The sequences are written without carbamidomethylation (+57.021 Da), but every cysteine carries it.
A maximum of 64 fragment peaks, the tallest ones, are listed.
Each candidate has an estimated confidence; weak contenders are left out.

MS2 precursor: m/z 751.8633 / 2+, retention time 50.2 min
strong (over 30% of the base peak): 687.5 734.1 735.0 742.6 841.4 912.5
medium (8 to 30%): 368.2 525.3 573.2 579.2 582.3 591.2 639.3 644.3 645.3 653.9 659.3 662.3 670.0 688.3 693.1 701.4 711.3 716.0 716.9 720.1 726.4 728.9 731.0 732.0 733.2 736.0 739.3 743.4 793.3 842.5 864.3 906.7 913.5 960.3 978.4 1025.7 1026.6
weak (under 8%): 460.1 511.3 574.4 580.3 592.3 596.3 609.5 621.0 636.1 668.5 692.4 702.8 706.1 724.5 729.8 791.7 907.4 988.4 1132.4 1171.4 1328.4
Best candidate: SGFDALASDGGPGPVR
Assignment confidence: very strong, 99%
Elemental formula: C64H99N19O23
Precursor mass error: -2.7 ppm
Backbone bonds with an ion: 8 of 15
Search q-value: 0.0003
Residues whose order the peaks leave open: S1-A5, S8-D9, P12-G13, P14-V15
Fragment ions:
742.6 → parent-18^2
912.5 → y10
841.4 → y9
525.3 → y5
639.3 → y7
591.2 → b6
573.2 → b6-18
662.3 → b7
644.3 → b7-18
978.4 → b11
582.3 → y6
1025.7 → y11
960.3 → b11-18
864.3 → b9
842.5 → y9 M+1
913.5 → y10 M+1
1026.6 → y11 M+1
592.3 → b6 M+1
460.1 → b5-18
574.4 → b6-18 M+1
1132.4 → b13
1328.4 → b15

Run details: Digestion was done with trypsin. The method of fragmentation was CID. Expect fragment mass errors of up to 0.5 m/z.